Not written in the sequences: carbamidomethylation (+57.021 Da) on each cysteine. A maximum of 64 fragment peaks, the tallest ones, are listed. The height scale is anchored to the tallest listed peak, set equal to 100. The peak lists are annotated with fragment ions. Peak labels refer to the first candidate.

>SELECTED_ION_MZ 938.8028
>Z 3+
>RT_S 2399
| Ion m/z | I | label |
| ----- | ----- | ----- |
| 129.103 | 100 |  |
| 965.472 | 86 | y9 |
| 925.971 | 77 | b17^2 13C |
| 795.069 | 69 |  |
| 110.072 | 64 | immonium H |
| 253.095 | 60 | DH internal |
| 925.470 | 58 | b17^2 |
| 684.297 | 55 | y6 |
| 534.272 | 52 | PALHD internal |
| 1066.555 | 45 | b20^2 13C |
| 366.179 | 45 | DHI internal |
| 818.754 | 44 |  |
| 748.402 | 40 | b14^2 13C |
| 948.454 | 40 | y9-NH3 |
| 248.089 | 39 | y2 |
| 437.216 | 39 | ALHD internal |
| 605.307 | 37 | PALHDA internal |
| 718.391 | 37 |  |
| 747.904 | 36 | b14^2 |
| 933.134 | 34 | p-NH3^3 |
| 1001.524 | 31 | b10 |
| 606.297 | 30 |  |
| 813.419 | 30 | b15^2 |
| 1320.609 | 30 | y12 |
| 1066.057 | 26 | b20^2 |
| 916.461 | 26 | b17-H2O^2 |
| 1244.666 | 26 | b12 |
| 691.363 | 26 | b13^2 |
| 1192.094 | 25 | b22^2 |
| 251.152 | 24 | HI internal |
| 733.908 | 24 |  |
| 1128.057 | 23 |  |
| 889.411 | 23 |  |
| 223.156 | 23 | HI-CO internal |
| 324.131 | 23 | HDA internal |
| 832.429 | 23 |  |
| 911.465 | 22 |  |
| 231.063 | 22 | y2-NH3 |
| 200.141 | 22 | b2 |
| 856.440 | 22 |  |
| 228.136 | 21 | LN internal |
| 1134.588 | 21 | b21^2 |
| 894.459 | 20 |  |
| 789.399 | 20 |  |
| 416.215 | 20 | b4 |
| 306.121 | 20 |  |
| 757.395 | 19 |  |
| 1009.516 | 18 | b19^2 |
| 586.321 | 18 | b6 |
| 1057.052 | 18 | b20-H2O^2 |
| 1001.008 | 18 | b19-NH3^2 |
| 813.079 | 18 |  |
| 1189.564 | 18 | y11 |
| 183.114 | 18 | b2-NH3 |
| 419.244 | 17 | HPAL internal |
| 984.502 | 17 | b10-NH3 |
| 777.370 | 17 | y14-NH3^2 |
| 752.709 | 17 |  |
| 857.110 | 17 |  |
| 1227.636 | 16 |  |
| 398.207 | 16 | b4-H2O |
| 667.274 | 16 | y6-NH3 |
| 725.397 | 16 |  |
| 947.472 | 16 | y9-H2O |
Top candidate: KASEGLNSTLKDHIMSHPALHDALND (very strong)
PTMs: none; Molecular formula: C119H192N36O41S; Error: +3.5 ppm; Share of listed intensity explained: 71%; Backbone bonds with an ion: 14 of 25; Protein match: tRNA:m(4)X modification enzyme TRM13 homolog (TRMT13, Q9NUP7); Residues: 128-153; Taxon: Homo sapiens; Order not shown by the fragments: K1-A2, S3-E4, G5-L6, N7-L10, K11-D12, S16-H17, P18-A19, A23-L24, N25-D26

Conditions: Derived from Homo sapiens. Fragmentation method: HCD.